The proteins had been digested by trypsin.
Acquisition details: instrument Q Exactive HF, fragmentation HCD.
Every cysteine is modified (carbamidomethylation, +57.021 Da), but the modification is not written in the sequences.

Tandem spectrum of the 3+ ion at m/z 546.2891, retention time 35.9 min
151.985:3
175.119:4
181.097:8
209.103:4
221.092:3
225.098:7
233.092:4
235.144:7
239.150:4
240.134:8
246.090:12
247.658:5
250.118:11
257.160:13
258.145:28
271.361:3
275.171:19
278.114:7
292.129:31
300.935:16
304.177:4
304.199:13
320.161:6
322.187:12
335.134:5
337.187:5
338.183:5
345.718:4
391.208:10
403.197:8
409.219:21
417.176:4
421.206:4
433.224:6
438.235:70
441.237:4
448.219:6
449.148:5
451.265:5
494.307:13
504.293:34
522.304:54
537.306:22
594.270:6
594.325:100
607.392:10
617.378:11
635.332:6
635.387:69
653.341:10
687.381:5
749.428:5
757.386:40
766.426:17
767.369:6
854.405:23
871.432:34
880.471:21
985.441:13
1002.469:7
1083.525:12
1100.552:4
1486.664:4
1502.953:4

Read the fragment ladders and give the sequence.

For precursor m/z 546.2891 and charge 3+: neutral mass 1635.845 Da.

y series, C-terminal residue first, counted from water plus a proton (19.018):
y2 275.171: +256.153 = a gap consistent with K + Q
y3 438.235: +163.064 = Y
y4 537.306: +99.071 = V
y5 594.325: +57.019 = G
y6 757.386: +163.061 = Y
y7 871.432: +114.046 = N
y8 1002.469: +131.037 = M
Whole peptide (MH+) minus the last y ion: 634.38 = an unresolved gap

Reading the b ions from the N-terminus, with a proton (1.007) as the start:
b? 322.187: +321.180 = an unresolved gap
b? 409.219: +87.032 = S
b? 522.304: +113.085 = L/I
b? 635.387: +113.083 = L/I
b? 766.426: +131.039 = M
b? 880.471: +114.045 = N
b? 1100.552: +220.081 = a gap consistent with G + Y

That gives <gap 321.180>SLLMNYGVY<gap 256.153>; these steps do not settle the rest. Read L as L or I.

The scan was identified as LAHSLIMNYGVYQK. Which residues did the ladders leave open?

321.180 = LAH (calculated 321.180)
256.153 = QK (calculated 256.154)
Total: 1635.844 Da calculated, 1635.845 Da from the precursor.

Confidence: 0.99
Peak identities: internal AH at 209.103, internal YG at 221.092, internal HS at 225.098, internal MN at 246.090, internal NY-CO at 250.118, y2-H2O at 257.160, y2-NH3 at 258.145, y2 at 275.171, internal NY at 278.114, internal YQ at 292.129, b3-H2O at 304.177, internal YGV at 320.161, b3 at 322.187, internal NYG at 335.134, internal HSL at 338.183, b4-H2O at 391.208, b4 at 409.219, y3-NH3 at 421.206, y3 at 438.235, internal GVYQ at 448.219, internal HSLI at 451.265, a5 at 494.307, b5-H2O at 504.293, b5 at 522.304, y4 at 537.306, y5 at 594.325, a6 at 607.392, b6-H2O at 617.378, b6 at 635.387, y6 at 757.386, b7 at 766.426, y7-NH3 at 854.405, y7 at 871.432, b8 at 880.471, y8-NH3 at 985.441, y8 at 1002.469, b10-NH3 at 1083.525, b10 at 1100.552